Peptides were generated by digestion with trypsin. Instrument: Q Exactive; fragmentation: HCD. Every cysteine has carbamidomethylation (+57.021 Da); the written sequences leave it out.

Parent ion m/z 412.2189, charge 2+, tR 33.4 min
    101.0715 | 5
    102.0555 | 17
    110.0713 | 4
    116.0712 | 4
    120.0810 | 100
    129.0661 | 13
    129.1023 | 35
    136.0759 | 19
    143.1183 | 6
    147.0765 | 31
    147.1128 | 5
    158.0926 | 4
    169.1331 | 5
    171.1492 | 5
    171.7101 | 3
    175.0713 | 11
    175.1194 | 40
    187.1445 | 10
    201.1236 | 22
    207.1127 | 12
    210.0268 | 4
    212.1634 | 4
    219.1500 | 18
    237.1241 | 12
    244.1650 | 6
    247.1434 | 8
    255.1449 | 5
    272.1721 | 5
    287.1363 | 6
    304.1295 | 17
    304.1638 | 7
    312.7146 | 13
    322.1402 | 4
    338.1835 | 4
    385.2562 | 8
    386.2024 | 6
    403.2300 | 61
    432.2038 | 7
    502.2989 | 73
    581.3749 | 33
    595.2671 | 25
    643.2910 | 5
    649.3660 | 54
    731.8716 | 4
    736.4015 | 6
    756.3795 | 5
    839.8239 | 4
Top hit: SSFVVER
Match probability: 99%
Modified residues: none
Molecular formula: C36H58N10O12
Share of listed intensity explained: 62%
Bond coverage: 6 of 6
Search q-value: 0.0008
Protein match: Signal transducer and activator of transcription 1-alpha/beta (STAT1, P42224)
Residues: 315-321
Termini: one end was not made by the enzyme
Ion assignments:
    101.0715 | 5 unknown
    102.0555 | 17 imm. E
    110.0713 | 4 unknown
    116.0712 | 4 unknown
    120.0810 | 100 imm. F
    129.0661 | 13 unknown
    129.1023 | 35 unknown
    136.0759 | 19 unknown
    143.1183 | 6 unknown
    147.0765 | 31 a2
    147.1128 | 5 unknown
    158.0926 | 4 y1-NH3
    169.1331 | 5 unknown
    171.1492 | 5 unknown
    171.7101 | 3 unknown
    175.0713 | 11 b2
    175.1194 | 40 y1
    187.1445 | 10 unknown
    201.1236 | 22 unknown
    207.1127 | 12 unknown
    210.0268 | 4 unknown
    212.1634 | 4 unknown
    219.1500 | 18 internal-FV-CO
    237.1241 | 12 unknown
    244.1650 | 6 unknown
    247.1434 | 8 internal-FV
    255.1449 | 5 unknown
    272.1721 | 5 unknown
    287.1363 | 6 y2-NH3
    304.1295 | 17 b3-H2O
    304.1638 | 7 y2
    312.7146 | 13 unknown
    322.1402 | 4 b3
    338.1835 | 4 unknown
    385.2562 | 8 unknown
    386.2024 | 6 y3-NH3
    403.2300 | 61 y3
    432.2038 | 7 unknown
    502.2989 | 73 y4
    581.3749 | 33 unknown
    595.2671 | 25 unknown
    643.2910 | 5 unknown
    649.3660 | 54 y5
    731.8716 | 4 unknown
    736.4015 | 6 y6
    756.3795 | 5 unknown
    839.8239 | 4 unknown